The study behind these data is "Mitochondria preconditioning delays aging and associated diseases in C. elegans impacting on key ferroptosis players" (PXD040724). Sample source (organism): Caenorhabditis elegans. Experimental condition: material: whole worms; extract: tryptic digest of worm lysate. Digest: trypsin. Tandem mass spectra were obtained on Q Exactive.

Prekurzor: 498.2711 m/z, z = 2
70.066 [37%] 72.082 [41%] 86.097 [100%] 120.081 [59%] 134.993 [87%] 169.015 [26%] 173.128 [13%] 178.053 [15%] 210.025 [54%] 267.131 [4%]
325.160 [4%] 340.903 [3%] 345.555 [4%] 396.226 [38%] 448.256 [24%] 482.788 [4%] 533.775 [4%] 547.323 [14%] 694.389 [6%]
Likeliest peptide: FGPFVPGFK
Assignment confidence: almost certain, 99%
Also possible: none close
PTMs: none | Calculated monoisotopic mass: 994.5276 Da | Error: +0.0 ppm | Explained intensity: 41% | Backbone bonds with an ion: 4 of 8 | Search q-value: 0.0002 | Measured neutral mass: 994.528 Da | Residues the ladder does not order: F1-G2, P6-K9
Peak assignments:
70.066 [37%](Imm-P) 72.082 [41%](Imm-V) 86.097 [100%](n/a) 120.081 [59%](Imm-F) 134.993 [87%](n/a) 169.015 [26%](n/a) 173.128 [13%](n/a) 178.053 [15%](n/a) 210.025 [54%](n/a) 267.131 [4%](n/a)
325.160 [4%](n/a) 340.903 [3%](n/a) 345.555 [4%](n/a) 396.226 [38%](y7^2) 448.256 [24%](y4) 482.788 [4%](n/a) 533.775 [4%](n/a) 547.323 [14%](y5) 694.389 [6%](y6)